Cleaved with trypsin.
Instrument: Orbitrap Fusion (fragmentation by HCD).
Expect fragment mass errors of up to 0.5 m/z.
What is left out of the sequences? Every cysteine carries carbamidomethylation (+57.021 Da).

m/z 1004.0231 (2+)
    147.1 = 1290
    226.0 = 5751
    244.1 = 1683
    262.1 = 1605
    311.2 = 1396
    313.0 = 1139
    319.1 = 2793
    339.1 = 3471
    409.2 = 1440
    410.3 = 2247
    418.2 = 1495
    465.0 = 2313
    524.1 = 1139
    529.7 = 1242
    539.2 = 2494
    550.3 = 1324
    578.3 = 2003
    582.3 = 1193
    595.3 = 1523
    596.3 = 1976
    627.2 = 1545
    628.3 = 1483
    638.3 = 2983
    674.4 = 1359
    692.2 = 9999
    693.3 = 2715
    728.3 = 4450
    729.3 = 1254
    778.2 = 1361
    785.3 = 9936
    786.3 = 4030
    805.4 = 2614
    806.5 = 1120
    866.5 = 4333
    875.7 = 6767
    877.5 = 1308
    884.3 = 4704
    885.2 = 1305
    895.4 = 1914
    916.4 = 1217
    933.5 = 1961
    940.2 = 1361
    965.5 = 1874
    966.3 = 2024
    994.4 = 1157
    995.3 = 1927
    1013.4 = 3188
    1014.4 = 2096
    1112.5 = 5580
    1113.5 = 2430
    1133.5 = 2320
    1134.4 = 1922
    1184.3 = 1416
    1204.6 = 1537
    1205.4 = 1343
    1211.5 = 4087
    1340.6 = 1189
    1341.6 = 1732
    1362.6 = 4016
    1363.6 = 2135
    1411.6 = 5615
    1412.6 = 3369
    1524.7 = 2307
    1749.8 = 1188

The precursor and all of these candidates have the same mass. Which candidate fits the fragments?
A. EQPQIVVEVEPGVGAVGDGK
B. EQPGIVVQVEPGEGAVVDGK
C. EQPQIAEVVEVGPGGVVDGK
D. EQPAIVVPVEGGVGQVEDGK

EQPQIAEVVEVGPGGVVDGK, choice C. Counting the matched b and y ions gives 7 for A, 10 for B, 17 for C and 7 for D.

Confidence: 98%
Assigned peaks: {"147.1": "y1", "319.1": "y3", "418.2": "y4", "728.3": "y8", "785.3": "y9", "884.3": "y10", "1013.4": "y11", "1112.5": "y12", "1211.5": "y13", "1340.6": "y14", "1411.6": "y15", "1524.7": "y16", "1749.8": "y18", "875.7": "y18^2+", "596.3": "b5", "895.4": "b8", "994.4": "b9", "866.5": "y18-H2O^2+", "465.0": "b4-H2O", "578.3": "b5-H2O", "778.2": "b7-H2O", "1204.6": "b11-H2O", "966.3": "a9", "729.3": "y8 isotope", "786.3": "y9 isotope", "885.2": "y10 isotope", "1014.4": "y11 isotope", "1113.5": "y12 isotope", "1205.4": "b11-H2O isotope", "1412.6": "y15 isotope"}